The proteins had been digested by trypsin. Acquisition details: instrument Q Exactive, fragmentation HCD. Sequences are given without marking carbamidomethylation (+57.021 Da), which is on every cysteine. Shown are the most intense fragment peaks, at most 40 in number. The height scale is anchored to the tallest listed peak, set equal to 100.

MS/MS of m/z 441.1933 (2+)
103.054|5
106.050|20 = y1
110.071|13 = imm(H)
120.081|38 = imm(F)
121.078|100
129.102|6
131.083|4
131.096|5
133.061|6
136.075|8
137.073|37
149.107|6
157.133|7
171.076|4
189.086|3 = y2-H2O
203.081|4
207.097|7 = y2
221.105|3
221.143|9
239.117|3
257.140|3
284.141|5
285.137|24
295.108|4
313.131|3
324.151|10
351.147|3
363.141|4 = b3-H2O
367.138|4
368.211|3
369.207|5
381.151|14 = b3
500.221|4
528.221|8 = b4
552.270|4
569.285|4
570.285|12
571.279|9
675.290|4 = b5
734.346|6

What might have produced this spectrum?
{"DQHFFTS": "95%"}

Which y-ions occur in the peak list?
y1 and y2.

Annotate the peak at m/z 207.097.
m/z 207.097 is due to y2, that is, the last 2 residues (TS), charge 1+.

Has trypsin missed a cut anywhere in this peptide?
No missed cleavages.